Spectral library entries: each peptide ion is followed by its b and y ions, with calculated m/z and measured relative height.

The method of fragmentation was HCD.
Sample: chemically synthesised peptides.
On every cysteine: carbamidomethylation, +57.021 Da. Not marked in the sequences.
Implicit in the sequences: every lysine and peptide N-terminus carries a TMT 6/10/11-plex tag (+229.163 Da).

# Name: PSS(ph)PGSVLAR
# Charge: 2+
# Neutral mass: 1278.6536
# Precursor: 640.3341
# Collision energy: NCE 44
m/e,I(rel),assignment
175.119,100,y1
246.156,11,y2
327.223,2,b1
414.255,12,b2
545.341,4,y5
602.362,4,y6
699.415,39,y7
1105.549,2,b9

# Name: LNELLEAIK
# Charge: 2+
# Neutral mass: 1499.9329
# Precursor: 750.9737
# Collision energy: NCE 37
m/e,I(rel),assignment
343.254,55,b1
376.276,100,y1
457.297,32,b2
489.360,40,y2
560.397,66,y3
586.340,81,b3
689.440,51,y4
699.424,73,b4
802.524,47,y5
812.508,50,b5
915.608,27,y6
941.551,61,b6
1012.588,53,b7
1044.650,13,y7
1125.672,25,b8
1158.693,29,y8

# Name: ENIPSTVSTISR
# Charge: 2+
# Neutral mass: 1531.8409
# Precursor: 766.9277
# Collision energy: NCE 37
m/e,I(rel),assignment
175.119,27,y1
262.151,6,y2
359.213,32,b1
375.235,5,y3
473.256,73,b2
474.261,7,y9++
476.283,5,y4
563.315,6,y5
586.340,56,b3
662.383,4,y6
763.431,4,y7
770.425,8,b5
850.463,7,y8
871.472,16,b6
947.516,100,y9
970.541,11,b7
1057.573,6,b8
1060.600,13,y10
1158.620,7,b9
1174.643,24,y11
1271.704,2,b10

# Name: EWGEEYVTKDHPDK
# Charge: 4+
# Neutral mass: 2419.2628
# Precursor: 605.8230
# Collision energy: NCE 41
m/e,I(rel),assignment
294.681,24,y3++
359.213,30,b1
363.211,4,y4++
376.276,99,y1
491.303,56,y2
545.292,18,b2
588.355,100,y3
599.353,9,y6++
602.314,30,b3
649.877,23,y7++
699.411,9,y8++
725.414,13,y4
731.356,47,b4
780.943,5,y9++
790.922,8,b9++
840.441,9,y5
848.435,44,b10++
860.399,75,b5
916.965,3,b11++
938.496,4,y12++
1023.462,30,b6
1122.531,8,b7
1223.578,4,b8

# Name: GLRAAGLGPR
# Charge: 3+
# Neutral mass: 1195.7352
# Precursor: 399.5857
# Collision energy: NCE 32
m/e,I(rel),assignment
175.119,22,y1
221.642,1,y4++
272.172,6,y2
278.692,26,b3++
287.192,8,b1
314.211,2,b4++
329.193,33,y3
378.240,22,b6++
434.782,17,b7++
442.277,16,y4
455.783,3,y9++
463.293,100,b8++
499.299,62,y5
511.819,16,b9++
570.336,40,y6
641.373,42,y7
755.473,5,b6
868.557,2,b7
925.578,5,b8

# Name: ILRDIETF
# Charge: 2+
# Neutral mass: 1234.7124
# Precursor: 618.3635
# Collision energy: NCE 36
m/e,I(rel),assignment
166.086,46,y1
267.134,37,y2
343.254,37,b1
364.237,100,b4++
420.779,10,b5++
456.338,19,b2
485.300,79,b6++
535.824,37,b7++
727.466,10,b4
780.389,6,y6
840.550,7,b5
893.473,30,y7
969.593,23,b6
1070.641,4,b7

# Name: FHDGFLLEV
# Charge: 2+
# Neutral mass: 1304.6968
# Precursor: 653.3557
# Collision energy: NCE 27
m/e,I(rel),assignment
247.129,6,y2
343.677,4,b4++
360.213,7,y3
417.211,50,b5++
473.753,100,b6++
514.298,2,b2
530.295,41,b7++
594.816,67,b8++
629.324,4,b3
686.346,2,b4
833.414,16,b5
946.498,23,b6
1059.583,12,b7
1188.625,1,b8

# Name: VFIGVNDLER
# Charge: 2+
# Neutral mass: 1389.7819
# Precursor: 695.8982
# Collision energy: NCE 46
m/e,I(rel),assignment
175.119,100,y1
304.162,11,y2
329.239,70,b1
417.246,61,y3
476.307,63,b2
532.273,6,y4
589.391,23,b3
646.413,52,b4
745.481,10,b5
802.405,9,y7
859.524,3,b6
915.489,5,y8
974.551,10,b7
1062.558,7,y9